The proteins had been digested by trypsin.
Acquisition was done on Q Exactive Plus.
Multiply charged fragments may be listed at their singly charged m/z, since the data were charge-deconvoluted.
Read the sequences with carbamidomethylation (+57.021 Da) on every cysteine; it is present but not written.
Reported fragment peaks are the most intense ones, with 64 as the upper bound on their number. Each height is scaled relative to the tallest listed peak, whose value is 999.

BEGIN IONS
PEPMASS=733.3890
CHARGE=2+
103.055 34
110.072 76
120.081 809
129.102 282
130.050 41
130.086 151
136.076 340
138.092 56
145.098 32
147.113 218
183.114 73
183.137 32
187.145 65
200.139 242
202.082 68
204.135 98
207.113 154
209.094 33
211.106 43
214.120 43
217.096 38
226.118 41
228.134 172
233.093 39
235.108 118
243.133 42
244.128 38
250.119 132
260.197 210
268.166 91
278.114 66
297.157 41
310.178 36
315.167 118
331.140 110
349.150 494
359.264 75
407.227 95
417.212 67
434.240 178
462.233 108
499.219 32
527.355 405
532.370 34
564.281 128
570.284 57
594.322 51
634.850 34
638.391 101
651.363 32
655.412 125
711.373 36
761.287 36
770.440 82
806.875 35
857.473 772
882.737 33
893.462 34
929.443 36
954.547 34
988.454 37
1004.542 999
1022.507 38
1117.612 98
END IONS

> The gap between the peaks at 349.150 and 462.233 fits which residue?
That is a gap of 113.083, so it matches leucine or isoleucine (L/I) (residue mass 113.084).

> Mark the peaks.
y1 +K = 147.113, y2 +L = 260.197, y3 +V = 359.264, y5 +PA = 527.355, y6 +Q = 655.412, y7 +D = 770.440, y8 +S = 857.473, y9 +F = 1004.542, b2 +FS = 235.108, b3 +N = 349.150, b4 +L = 462.233, y1-H2O = 129.102, y1-NH3 = 130.086, y6-NH3 = 638.391, b2-H2O = 217.096, b3-H2O = 331.140, a2 = 207.113, a4 = 434.240, int(NL-CO) = 200.139, int(SN) = 202.082, int(QP) = 226.118, int(NL) = 228.134, int(PAV) = 268.166, int(QPA) = 297.157, int(SNL) = 315.167, immonium F = 120.081

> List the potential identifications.
  FSNLFSDQPAVLK (prob. 99%)

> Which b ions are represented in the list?
b2, b3 and b4.

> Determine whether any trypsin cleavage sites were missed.
No site was missed.

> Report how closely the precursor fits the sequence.
The calculated value is m/z 733.3879, and the resulting error is +1.5 ppm.